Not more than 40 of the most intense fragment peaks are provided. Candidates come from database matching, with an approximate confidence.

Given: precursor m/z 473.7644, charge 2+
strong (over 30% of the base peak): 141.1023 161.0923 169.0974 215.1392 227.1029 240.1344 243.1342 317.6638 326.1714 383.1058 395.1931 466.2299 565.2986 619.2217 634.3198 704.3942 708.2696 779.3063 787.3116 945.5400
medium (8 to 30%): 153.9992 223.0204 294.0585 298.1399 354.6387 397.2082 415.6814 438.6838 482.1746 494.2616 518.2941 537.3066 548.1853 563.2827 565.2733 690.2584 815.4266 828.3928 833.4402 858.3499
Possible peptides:
- IESVNGKTV | 0.90
PTMs: none
Formula: C40H71N11O15
Theoretical neutral mass: 945.5131 Da
Mass error: +1.2 ppm
Backbone bonds with an ion: 3 of 8
From protein: Calcium-activated chloride channel regulator 1 (CLCA1, A8K7I4)
Protein's organism: Homo sapiens
Measured neutral mass: 945.514 Da
What each peak is:
215.1392: a2+
243.1342: b2+
518.2941: y5+
704.3942: y7+
815.4266: y8-H2O+
833.4402: y8+

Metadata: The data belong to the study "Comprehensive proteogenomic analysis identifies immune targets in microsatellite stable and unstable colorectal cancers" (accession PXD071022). The specimen is from Homo sapiens. No enzymatic digestion preceded the measurement of these peptides. MS/MS acquired on Orbitrap Ascend.